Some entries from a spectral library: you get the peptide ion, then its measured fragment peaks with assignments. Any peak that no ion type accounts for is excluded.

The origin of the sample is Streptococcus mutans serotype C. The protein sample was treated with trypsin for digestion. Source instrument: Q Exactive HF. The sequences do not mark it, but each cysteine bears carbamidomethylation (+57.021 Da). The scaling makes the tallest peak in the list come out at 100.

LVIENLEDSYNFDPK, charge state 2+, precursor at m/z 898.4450
```text
129.1022: 10 = y1-18
130.0862: 4 = y1-17
136.0755: 12 = Y immonium
147.1126: 9 = y1
185.1646: 76 = a2
200.1390: 8 = NL-28 internal
213.1594: 87 = b2
215.1387: 14 = IE-28 internal
226.0827: 3 = EN-18 internal
226.1545: 14 = y2-18
228.1340: 8 = NL internal
243.1335: 27 = IE internal
244.0929: 9 = EN internal
244.1651: 100 = y2
262.1180: 4 = NF internal
278.1130: 5 = YN internal
326.2430: 12 = b3
339.1653: 7 = IEN-18 internal
342.2026: 6 = VIE internal
357.1761: 33 = IEN internal
359.1922: 9 = y3
365.1443: 3 = SYN internal
377.1450: 5 = NFD internal
455.2854: 6 = b4
470.2612: 9 = IENL internal
480.1709: 4 = DSYN internal
506.2600: 7 = y4
540.2076: 5 = YNFD internal
552.3019: 10 = b5-17
569.3283: 6 = b5
620.3039: 12 = y5
682.4139: 5 = b6
783.3647: 8 = y6
870.3978: 21 = y7
985.4222: 28 = y8
1096.4497: 6 = y9-18
1114.4662: 32 = y9
1227.5420: 15 = y10
1324.5656: 5 = y11-17
1341.5927: 17 = y11
1453.6183: 5 = y12-17
1470.6372: 11 = y12
1583.7188: 6 = y13
```
Estimated confidence: 0.99

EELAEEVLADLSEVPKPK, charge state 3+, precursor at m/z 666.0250
```text
147.1133: 14 = y1
226.1545: 71 = y2-18
231.0970: 42 = a2
241.0824: 25 = b2-18
244.1652: 64 = y2
259.0922: 50 = b2
300.1549: 21 = LAD internal
314.1711: 17 = ELA internal
330.1287: 41 = AEE internal
354.1666: 48 = b3-18
425.1993: 13 = b4-18
469.3112: 100 = y4
568.3831: 20 = y5
784.4487: 49 = y7
897.5361: 43 = y8
1012.5582: 59 = y9
1083.5992: 94 = y10
1196.6825: 42 = y11
```
Estimated confidence: 0.90

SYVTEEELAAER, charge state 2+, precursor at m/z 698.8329
```text
136.0760: 12 = Y immonium
175.1190: 19 = y1
201.1226: 6 = VT internal
223.1075: 100 = a2
251.1025: 57 = b2
375.1937: 18 = y3
446.2350: 20 = y4
559.3193: 19 = y5
688.3618: 22 = y6
817.4036: 31 = y7
946.4437: 35 = y8
1047.4978: 91 = y9
1146.5553: 34 = y10
```
Estimated confidence: 0.99